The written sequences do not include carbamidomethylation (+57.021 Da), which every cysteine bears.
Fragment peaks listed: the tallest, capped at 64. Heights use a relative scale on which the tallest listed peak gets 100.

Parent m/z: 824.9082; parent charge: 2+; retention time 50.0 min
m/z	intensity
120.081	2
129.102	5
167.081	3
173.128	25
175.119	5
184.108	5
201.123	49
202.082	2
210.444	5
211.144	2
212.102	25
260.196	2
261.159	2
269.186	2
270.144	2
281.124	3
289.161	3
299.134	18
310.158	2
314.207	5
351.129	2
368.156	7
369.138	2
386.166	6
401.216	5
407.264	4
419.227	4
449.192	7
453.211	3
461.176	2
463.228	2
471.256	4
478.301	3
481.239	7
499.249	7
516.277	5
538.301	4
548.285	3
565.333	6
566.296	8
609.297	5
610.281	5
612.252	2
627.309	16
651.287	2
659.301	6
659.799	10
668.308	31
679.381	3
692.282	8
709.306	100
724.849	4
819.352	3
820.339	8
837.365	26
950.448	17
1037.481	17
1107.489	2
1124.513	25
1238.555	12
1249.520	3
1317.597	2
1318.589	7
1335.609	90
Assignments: 175.119 y1 | 289.161 y2 | 449.192 y3 | 612.252 y4 | 709.306 y5 | 837.365 y6 | 950.448 y7 | 1037.481 y8 | 1124.513 y9 | 1238.555 y10 | 1335.609 y11 | 668.308 y11++ | 724.849 y12++ | 201.123 b2 | 314.207 b3 | 692.282 y5-NH3 | 820.339 y6-NH3 | 1107.489 y9-NH3 | 1317.597 y11-H2O | 1318.589 y11-NH3 | 659.301 y11-H2O++ | 659.799 y11-NH3++ | 173.128 a2 | 184.108 int. PN-CO | 202.082 int. NS | 211.144 int. IP | 212.102 int. PN | 281.124 int. PNS-H2O | 299.134 int. PNS | 386.166 int. PNSS | 499.249 int. PNSSL | 627.309 int. PNSSLQ
Candidates, best first:
1. SLIPNSSLQPYCNR (confidence 99%)
Monoisotopic mass: 1647.8039 Da
Precursor mass error: -1.2 ppm
From protein: Uncharacterized skeletal organic matrix protein 5-like (LOC116303606, A0A6P8IS24)
Observed mass: 1647.802 Da

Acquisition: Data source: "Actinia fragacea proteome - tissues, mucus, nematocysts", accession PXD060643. Biological source: Actinia fragacea. SDT lysis with sonication (tissues homogenised), FASP with trypsin digestion, C18 desalting; nano-LC-MS/MS on PepMap C18 column, Q Exactive HF, positive mode, data-dependent top-15 acquisition. The sample: material: nematocysts; extract: SDT buffer protein extract, trypsin digest. The digest was prepared with trypsin. Spectra were acquired on Q Exactive HF.